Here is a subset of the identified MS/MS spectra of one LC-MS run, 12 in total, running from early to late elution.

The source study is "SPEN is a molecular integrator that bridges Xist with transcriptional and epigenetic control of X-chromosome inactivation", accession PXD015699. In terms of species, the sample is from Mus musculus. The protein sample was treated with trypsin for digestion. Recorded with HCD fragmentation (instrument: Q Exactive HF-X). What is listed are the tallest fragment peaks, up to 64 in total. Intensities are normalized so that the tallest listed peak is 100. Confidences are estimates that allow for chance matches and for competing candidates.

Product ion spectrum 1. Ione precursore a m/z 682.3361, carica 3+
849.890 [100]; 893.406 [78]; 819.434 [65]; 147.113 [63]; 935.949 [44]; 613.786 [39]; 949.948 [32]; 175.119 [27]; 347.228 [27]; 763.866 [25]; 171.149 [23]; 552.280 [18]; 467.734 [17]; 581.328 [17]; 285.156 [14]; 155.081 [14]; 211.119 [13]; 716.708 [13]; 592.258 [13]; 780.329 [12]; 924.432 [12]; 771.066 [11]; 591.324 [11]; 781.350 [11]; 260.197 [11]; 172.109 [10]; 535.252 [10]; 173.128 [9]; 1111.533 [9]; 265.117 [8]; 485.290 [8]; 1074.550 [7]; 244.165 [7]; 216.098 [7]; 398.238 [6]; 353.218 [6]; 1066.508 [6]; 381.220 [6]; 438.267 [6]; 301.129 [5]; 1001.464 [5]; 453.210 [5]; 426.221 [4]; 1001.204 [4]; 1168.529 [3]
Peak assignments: 147.113 -> y1, 211.119 -> b2-NH3, 260.197 -> y2, 265.117 -> int. TY, 347.228 -> y3, 467.734 -> y9(2+), 591.324 -> b5, 613.786 -> y11(2+), 763.866 -> b13(2+), 819.434 -> b7, 849.890 -> b15(2+), 893.406 -> b16(2+), 949.948 -> b17(2+), 1111.533 -> b9
Matches: {"ARVTYIDYEGRSDGDSIK": 0.90}
Calculated monoisotopic mass: 2043.9861 Da; Cleavages seen: 7 of 17; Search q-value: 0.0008; Residues the ladder does not order: A1-Y5, I6-D7, Y8-E9, G10-D13, G14-D15

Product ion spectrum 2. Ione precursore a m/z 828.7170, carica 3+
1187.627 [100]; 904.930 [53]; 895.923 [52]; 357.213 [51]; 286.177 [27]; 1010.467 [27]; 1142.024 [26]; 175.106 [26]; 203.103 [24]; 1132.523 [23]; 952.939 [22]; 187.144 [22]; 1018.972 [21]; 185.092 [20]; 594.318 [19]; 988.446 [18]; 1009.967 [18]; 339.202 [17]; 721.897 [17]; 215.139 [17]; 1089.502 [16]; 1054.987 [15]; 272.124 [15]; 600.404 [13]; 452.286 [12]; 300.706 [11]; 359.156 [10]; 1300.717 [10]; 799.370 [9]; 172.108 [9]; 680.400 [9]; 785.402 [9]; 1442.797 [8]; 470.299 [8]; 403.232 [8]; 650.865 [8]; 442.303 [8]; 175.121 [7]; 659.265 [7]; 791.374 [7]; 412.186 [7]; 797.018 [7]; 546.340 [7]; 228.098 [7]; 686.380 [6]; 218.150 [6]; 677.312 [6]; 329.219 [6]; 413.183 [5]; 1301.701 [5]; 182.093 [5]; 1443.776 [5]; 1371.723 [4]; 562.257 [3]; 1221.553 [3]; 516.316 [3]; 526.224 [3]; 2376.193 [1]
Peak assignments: 175.106 -> a2, 175.121 -> y1, 185.092 -> b2-H2O, 203.103 -> b2, 272.124 -> b3-H2O, 300.706 -> y4(2+), 359.156 -> b4-H2O, 600.404 -> y4, 659.265 -> b7-NH3, 677.312 -> y10(2+), 895.923 -> y14-H2O(2+), 904.930 -> y14(2+), 952.939 -> y15-H2O(2+), 1009.967 -> y16-H2O(2+), 1010.467 -> y16-NH3(2+), 1018.972 -> y16(2+), 1089.502 -> y18-NH3(2+), 1132.523 -> y19-H2O(2+)
Matches: {"TTSSANNPNLMYQDECDRRLR": 0.90}
Calculated monoisotopic mass: 2483.1282 Da; Cleavages seen: 6 of 20; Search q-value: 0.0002; Residues the ladder does not order: S3-A5, P8-M11, Y12-D17, R18-L20

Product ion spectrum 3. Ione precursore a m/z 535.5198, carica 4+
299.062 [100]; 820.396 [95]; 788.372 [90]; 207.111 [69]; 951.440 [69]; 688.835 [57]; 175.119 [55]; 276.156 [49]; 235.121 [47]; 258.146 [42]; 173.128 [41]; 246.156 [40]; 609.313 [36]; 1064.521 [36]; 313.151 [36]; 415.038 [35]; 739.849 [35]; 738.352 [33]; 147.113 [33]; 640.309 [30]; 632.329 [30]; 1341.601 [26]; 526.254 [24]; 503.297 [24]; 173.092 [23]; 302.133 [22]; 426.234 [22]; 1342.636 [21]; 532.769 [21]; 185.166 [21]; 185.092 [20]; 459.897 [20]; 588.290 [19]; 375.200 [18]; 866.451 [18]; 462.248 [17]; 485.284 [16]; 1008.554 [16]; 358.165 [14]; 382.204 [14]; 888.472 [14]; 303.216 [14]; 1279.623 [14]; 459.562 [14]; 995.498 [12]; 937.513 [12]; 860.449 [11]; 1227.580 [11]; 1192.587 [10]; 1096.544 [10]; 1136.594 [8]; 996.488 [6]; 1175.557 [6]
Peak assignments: 175.119 -> y1, 246.156 -> y2, 313.151 -> int. PSQ, 375.200 -> y3, 382.204 -> b6(2+), 426.234 -> int. PSQL, 459.562 -> y12(3+), 459.897 -> y12(3+) M+1, 485.284 -> y4-H2O, 503.297 -> y4, 532.769 -> y9(2+), 588.290 -> y10-NH3(2+), 632.329 -> y5, 640.309 -> y11(2+), 688.835 -> b12(2+), 820.396 -> y7, 860.449 -> b7, 951.440 -> y8, 1064.521 -> y9, 1175.557 -> y10-NH3, 1192.587 -> y10, 1279.623 -> y11
Matches: {"YKEQLTPSQLMGMEKEAR": 0.99}
Calculated monoisotopic mass: 2138.0500 Da; Cleavages seen: 12 of 17; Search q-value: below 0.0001; Residues the ladder does not order: Y1-T6
Probable second peptide in the scan: YAETVPHNMTEKEFWTR, 4+, precursor 535.50. Ions: 462.248 -> y3, 609.313 -> y4, 738.352 -> y5, 866.451 -> y6, 995.498 -> y7, 1096.544 -> y8, 1227.580 -> y9

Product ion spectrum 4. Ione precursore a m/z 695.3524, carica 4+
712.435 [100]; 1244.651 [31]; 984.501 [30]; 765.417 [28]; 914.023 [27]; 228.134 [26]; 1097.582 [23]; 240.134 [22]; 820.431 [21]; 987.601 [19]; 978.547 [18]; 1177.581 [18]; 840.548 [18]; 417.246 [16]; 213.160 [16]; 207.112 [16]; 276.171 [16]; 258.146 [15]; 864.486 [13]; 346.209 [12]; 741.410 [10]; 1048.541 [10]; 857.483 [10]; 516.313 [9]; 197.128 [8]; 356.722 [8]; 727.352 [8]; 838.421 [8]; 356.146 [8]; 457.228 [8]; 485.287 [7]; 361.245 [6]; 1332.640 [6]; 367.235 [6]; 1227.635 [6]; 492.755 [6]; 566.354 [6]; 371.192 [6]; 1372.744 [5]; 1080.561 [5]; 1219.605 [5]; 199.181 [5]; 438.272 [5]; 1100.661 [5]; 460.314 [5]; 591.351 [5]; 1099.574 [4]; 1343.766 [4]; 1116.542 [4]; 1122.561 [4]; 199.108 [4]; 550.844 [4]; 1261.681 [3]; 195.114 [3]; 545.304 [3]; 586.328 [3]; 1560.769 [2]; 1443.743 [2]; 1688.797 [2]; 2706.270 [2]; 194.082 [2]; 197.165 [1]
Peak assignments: 228.134 -> b2, 361.245 -> y3, 460.314 -> y4, 591.351 -> y5, 765.417 -> y7, 864.486 -> y8, 1080.561 -> y19(2+), 1122.561 -> y10, 1219.605 -> y11
Matches: {"VQVEYKGETKSFYPEEVSSMVLTK": 0.90}
Calculated monoisotopic mass: 2777.3833 Da; Cleavages seen: 9 of 23; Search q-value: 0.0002; Residues the ladder does not order: V1-Q2, V3-Y5, K6-Y13, L22-K24
Probable second peptide in the scan: KELQELNELFKPVVAAQK, 3+, precursor 695.40. Ions: 258.146 -> b2, 346.209 -> y3, 417.246 -> y4, 516.313 -> y5, 712.435 -> y7, 741.410 -> b6, 984.501 -> b8, 987.601 -> y9, 1097.582 -> b9, 1244.651 -> b10, 1343.766 -> y12, 1372.744 -> b11

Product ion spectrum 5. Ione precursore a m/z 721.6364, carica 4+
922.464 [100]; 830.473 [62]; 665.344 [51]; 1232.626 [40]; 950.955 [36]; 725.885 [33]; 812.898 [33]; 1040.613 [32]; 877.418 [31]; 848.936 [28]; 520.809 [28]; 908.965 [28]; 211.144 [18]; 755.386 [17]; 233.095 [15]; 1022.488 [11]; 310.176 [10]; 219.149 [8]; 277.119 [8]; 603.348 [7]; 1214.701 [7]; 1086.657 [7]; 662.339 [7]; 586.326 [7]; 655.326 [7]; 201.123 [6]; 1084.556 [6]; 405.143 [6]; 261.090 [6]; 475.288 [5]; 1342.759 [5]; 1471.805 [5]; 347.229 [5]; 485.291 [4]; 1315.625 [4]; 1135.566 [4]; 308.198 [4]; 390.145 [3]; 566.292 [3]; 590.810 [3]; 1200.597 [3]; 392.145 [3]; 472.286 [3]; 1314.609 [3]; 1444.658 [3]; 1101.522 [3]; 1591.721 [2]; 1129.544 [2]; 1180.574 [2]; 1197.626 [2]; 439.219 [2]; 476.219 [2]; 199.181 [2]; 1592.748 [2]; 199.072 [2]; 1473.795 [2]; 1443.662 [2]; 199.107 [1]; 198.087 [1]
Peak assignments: 201.123 -> int. SL, 211.144 -> int. PL, 347.229 -> y3, 472.286 -> y9(2+), 475.288 -> y4, 520.809 -> y10(2+), 586.326 -> y5-NH3, 603.348 -> y5, 725.885 -> b13(2+), 830.473 -> y8, 848.936 -> b15-H2O(2+), 922.464 -> b16(2+), 1040.613 -> y10, 1084.556 -> b20(2+)
Matches: {"LRLEEVGAERAPEYTEPLGGLQQSLK": 0.90}
Calculated monoisotopic mass: 2882.5138 Da; Cleavages seen: 8 of 25; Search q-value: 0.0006; Residues the ladder does not order: L1-E13, Y14-E16, S24-K26
Probable second peptide in the scan: SVVCSDVEQQVIVIEEEKK, 3+, precursor 721.04. Ions: 476.219 -> b5, 662.339 -> y5, 1214.701 -> y10, 1342.759 -> y11, 1471.805 -> y12

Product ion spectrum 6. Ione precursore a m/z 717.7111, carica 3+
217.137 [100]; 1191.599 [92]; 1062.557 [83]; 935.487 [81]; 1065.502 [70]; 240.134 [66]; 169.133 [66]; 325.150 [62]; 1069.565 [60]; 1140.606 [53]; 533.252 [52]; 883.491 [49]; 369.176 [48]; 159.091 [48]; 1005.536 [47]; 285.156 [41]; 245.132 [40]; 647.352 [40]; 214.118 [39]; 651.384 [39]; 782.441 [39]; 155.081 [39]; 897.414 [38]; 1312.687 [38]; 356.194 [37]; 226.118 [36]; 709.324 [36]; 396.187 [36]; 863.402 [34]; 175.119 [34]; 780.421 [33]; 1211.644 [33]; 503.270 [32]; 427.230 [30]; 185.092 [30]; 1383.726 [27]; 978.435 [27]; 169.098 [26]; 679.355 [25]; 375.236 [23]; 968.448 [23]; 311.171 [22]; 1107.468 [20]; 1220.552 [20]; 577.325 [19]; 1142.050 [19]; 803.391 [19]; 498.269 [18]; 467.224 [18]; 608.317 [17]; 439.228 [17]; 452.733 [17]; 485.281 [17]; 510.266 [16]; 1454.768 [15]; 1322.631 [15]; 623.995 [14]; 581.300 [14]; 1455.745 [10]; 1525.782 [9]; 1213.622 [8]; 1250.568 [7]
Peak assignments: 159.091 -> imm. W, 214.118 -> int. AAA, 285.156 -> int. AAAA, 325.150 -> b4-NH3, 396.187 -> b5-NH3, 467.224 -> b6-NH3, 608.317 -> b8-H2O, 679.355 -> b9-H2O, 782.441 -> y7, 883.491 -> y8, 1069.565 -> y9, 1140.606 -> y10, 1211.644 -> y11, 1312.687 -> y12, 1383.726 -> y13, 1454.768 -> y14
Matches: {"QAAAAAAAAAATAAWTGTTFTKK": 0.90}
Calculated monoisotopic mass: 2150.1120 Da; Cleavages seen: 8 of 22; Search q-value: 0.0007; Residues the ladder does not order: Q1-A9, G17-K23

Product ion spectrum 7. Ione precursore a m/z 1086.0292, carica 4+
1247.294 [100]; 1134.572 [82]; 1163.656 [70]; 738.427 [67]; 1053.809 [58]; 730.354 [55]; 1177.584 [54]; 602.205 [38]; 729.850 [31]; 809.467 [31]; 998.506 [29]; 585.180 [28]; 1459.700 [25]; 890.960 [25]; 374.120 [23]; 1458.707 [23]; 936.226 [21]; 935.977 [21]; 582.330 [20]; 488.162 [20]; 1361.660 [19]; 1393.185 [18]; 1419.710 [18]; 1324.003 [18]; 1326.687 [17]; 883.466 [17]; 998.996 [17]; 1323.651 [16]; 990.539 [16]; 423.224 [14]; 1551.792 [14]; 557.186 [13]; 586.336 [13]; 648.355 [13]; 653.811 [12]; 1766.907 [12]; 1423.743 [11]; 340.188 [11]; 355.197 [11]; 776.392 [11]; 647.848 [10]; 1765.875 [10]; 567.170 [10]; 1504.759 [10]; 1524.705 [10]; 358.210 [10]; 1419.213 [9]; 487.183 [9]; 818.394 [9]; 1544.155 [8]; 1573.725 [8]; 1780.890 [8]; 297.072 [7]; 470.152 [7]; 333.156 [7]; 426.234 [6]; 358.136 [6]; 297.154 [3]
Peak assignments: 297.154 -> int. APAG, 340.188 -> int. PLE, 355.197 -> int. PEK, 358.136 -> int. ENN, 374.120 -> b3, 426.234 -> int. PEKA, 470.152 -> b4-H2O, 487.183 -> int. EMPE, 488.162 -> b4, 582.330 -> y11(2+), 585.180 -> b5-NH3, 602.205 -> b5, 647.848 -> y12(2+), 648.355 -> y12(2+) M+1, 738.427 -> y7, 776.392 -> y14(2+), 809.467 -> y8, 883.466 -> y16(2+), 990.539 -> y18(2+), 1163.656 -> y11, 1247.294 -> y33(3+), 1419.213 -> y25(2+), 1419.710 -> y25(2+) M+1, 1423.743 -> y13, 1459.700 -> b25(2+), 1551.792 -> y14
Matches: {"DEENNPLETEYGLSVYKDHQTITIQEMPEKAPAGQLPR": 0.90}
Calculated monoisotopic mass: 4340.0907 Da; Cleavages seen: 12 of 37; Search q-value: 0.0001; Residues the ladder does not order: D1-E3, P6-L13, S14-Q20, T21-I22, T23-I24, P28-K30, P32-R38

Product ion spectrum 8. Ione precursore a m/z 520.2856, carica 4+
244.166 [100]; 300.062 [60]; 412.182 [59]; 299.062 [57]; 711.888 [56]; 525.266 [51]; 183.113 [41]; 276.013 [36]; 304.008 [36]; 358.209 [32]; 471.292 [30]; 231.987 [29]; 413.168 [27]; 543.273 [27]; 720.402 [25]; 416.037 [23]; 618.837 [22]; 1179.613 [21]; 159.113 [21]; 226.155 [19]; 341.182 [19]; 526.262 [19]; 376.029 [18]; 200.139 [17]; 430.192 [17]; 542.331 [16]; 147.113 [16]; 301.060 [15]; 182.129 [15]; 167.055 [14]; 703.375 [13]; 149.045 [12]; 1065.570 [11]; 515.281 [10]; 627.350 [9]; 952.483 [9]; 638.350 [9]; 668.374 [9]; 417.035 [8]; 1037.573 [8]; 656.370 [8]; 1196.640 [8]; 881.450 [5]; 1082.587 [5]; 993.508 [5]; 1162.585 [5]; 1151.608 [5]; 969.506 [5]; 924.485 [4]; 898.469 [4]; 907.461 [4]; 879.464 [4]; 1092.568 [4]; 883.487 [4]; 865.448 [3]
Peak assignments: 147.113 -> y1, 183.113 -> a2, 226.155 -> y2-H2O, 244.166 -> y2, 341.182 -> y3-NH3, 358.209 -> y3, 413.168 -> b4, 471.292 -> y4, 542.331 -> y5, 618.837 -> y11-NH3(2+), 627.350 -> y11(2+), 656.370 -> y18(3+), 668.374 -> y12-NH3(2+), 711.888 -> y13-NH3(2+), 720.402 -> y13(2+)
Matches: {"(pyro)-QVSDLISVLREANQAINPK": 0.99}
Calculated monoisotopic mass: 2077.1168 Da; Cleavages seen: 9 of 18; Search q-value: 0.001; Residues the ladder does not order: V2-D4, S7-V8, L9-Q14

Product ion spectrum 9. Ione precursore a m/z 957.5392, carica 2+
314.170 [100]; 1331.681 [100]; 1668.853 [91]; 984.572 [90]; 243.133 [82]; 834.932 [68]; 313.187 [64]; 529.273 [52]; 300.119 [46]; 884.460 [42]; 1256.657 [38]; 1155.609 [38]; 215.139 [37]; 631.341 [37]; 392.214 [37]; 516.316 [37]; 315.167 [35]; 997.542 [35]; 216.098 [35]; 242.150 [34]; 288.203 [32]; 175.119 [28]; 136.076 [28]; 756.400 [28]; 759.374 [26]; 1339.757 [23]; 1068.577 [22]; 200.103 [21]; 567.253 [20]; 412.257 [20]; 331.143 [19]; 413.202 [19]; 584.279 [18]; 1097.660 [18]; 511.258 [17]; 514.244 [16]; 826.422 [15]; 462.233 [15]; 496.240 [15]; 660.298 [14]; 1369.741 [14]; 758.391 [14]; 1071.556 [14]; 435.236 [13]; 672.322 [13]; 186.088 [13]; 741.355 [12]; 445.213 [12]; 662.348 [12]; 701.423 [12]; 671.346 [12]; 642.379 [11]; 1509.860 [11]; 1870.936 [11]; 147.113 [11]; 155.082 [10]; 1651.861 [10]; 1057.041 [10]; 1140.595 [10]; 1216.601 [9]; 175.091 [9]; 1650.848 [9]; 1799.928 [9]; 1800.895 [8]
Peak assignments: 136.076 -> imm. Y, 147.113 -> y1, 445.213 -> b4-NH3, 462.233 -> b4, 671.346 -> b6-H2O, 701.423 -> y6, 984.572 -> y9, 1097.660 -> y10, 1339.757 -> y12, 1509.860 -> y14
Matches: {"LYQGINQLPSVIQALEK": 0.90}
Calculated monoisotopic mass: 1913.0622 Da; Cleavages seen: 7 of 16; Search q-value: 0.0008; Residues the ladder does not order: L1-Q3, N6-Q7, P9-V11, I12-E16

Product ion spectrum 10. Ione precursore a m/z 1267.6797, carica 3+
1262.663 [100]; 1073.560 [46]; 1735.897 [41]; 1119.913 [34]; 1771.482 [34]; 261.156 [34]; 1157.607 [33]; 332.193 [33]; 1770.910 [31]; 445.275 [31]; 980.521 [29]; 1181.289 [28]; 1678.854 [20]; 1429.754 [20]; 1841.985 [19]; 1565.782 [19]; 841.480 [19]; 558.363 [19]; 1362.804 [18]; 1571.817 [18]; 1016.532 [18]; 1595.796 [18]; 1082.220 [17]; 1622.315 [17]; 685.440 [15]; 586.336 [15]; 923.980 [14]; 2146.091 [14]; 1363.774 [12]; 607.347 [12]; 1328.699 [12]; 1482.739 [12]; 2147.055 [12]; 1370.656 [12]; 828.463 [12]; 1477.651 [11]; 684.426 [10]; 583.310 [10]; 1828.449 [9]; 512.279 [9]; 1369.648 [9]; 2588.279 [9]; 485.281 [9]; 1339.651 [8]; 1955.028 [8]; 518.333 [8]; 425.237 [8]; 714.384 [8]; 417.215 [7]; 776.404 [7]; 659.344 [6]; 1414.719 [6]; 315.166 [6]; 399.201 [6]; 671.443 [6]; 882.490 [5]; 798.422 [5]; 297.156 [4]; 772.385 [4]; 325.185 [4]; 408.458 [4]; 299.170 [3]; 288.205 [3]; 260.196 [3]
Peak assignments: 261.156 -> y2, 299.170 -> int. LAN, 315.166 -> y3-NH3, 332.193 -> y3, 399.201 -> b4-H2O, 417.215 -> b4, 445.275 -> y4, 558.363 -> y5, 607.347 -> y10(2+), 659.344 -> b6, 671.443 -> y6, 798.422 -> b14(2+), 828.463 -> y14(2+), 923.980 -> b16(2+), 980.521 -> b17(2+), 1073.560 -> b19(2+), 1328.699 -> y11, 1429.754 -> y12, 1482.739 -> b13, 1565.782 -> b27(2+), 1571.817 -> y27(2+), 1622.315 -> b28(2+), 1678.854 -> b29(2+), 1770.910 -> b31(2+), 1841.985 -> y16, 2146.091 -> b19
Matches: {"MLATLEPEQRAEIINHLADLLTDQREEILLANK": 0.90}
Calculated monoisotopic mass: 3800.0142 Da; Cleavages seen: 15 of 32; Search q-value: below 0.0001; Residues the ladder does not order: M1-T4, L5-E6, P7-I13, N15-H16, A18-D19, Q24-E27, N32-K33

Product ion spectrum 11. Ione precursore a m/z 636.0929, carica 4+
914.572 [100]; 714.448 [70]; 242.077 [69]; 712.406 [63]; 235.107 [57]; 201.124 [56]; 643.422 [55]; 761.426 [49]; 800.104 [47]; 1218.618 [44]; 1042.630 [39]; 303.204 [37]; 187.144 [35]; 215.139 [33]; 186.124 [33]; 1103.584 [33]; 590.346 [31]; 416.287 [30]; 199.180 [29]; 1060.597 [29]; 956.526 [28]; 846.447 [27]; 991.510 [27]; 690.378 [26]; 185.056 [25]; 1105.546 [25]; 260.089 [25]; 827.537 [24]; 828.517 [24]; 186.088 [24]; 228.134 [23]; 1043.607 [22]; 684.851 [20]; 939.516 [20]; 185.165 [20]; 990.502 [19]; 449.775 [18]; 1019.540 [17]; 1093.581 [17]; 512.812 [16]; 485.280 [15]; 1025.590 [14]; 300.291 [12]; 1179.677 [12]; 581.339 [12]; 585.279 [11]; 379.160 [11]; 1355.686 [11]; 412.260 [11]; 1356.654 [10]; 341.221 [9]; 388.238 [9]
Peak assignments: 186.088 -> int. AGG, 201.124 -> int. SL, 228.134 -> int. GGI, 242.077 -> b3-H2O, 260.089 -> b3, 303.204 -> y3, 341.221 -> int. GGII, 416.287 -> y4, 512.812 -> y11-H2O(2+), 581.339 -> y12-H2O(2+), 590.346 -> y12(2+), 643.422 -> y7, 712.406 -> y20(3+), 714.448 -> y8, 761.426 -> y21(3+), 827.537 -> y9, 914.572 -> y10, 1025.590 -> y11-NH3, 1042.630 -> y11, 1179.677 -> y12
Matches: {"GSDFDCELRLLIHQSLAGGIIGVK": 0.90}
Calculated monoisotopic mass: 2540.3421 Da; Cleavages seen: 10 of 23; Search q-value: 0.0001; Residues the ladder does not order: G1-D3, D5-I12, G18-I20, G22-K24

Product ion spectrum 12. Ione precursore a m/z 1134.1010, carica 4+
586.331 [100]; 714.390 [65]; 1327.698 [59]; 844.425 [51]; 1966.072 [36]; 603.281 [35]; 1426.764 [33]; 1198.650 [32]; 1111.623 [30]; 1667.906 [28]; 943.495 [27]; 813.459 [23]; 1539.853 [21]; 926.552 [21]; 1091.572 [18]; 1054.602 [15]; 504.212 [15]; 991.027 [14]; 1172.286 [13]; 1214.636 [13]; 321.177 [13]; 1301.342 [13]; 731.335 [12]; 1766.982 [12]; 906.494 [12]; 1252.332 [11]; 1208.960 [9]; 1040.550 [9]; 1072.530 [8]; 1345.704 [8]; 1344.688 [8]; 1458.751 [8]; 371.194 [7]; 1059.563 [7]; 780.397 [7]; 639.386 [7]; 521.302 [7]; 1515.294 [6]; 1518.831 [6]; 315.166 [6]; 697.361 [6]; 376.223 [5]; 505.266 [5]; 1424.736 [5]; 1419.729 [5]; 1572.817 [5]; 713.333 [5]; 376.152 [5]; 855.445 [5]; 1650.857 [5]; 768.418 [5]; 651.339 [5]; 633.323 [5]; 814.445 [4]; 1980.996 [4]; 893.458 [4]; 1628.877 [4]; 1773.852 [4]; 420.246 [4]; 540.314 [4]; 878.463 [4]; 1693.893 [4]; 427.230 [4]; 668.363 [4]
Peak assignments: 376.223 -> b3, 505.266 -> b4, 633.323 -> b5, 780.397 -> b6, 991.027 -> y17(2+), 1040.550 -> y18(2+), 1059.563 -> y9, 1419.729 -> y12, 1458.751 -> b24(2+), 1515.294 -> y26(2+), 1518.831 -> y13
Matches: {"YVLEQFLQQELLINITEHELVPEHVVMTKEEVTELLAR": 0.90}
Calculated monoisotopic mass: 4532.3877 Da; Cleavages seen: 11 of 37; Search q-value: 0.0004; Residues the ladder does not order: Y1-L3, L7-L12, I13-L20, P22-H24, M27-K29, E30-R38